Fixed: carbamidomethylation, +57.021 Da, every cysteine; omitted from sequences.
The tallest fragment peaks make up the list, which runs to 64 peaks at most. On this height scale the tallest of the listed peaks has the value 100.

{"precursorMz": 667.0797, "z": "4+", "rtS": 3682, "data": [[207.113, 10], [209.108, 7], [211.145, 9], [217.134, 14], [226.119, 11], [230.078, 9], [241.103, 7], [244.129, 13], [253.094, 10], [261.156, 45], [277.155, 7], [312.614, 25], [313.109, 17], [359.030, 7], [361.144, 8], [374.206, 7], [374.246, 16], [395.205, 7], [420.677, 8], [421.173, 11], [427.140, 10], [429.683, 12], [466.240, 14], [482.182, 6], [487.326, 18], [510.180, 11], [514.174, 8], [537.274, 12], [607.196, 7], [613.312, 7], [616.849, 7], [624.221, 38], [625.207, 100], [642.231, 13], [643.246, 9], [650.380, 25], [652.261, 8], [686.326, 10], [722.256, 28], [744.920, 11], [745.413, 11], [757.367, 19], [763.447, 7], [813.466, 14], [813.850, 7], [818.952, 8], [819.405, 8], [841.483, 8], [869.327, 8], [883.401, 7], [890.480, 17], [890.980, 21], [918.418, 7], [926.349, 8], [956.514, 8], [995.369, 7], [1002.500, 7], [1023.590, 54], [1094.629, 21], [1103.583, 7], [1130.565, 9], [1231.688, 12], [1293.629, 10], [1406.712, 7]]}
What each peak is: -
Call: unassigned
Neutral mass: 2664.290 Da

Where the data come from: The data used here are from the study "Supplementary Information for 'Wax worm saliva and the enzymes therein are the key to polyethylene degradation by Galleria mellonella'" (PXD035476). Sample source (organism): Galleria mellonella. Experimental condition: material: saliva; time: larva; medium: beeswax. The sample was digested using trypsin. The mass spectrometer was Q Exactive HF.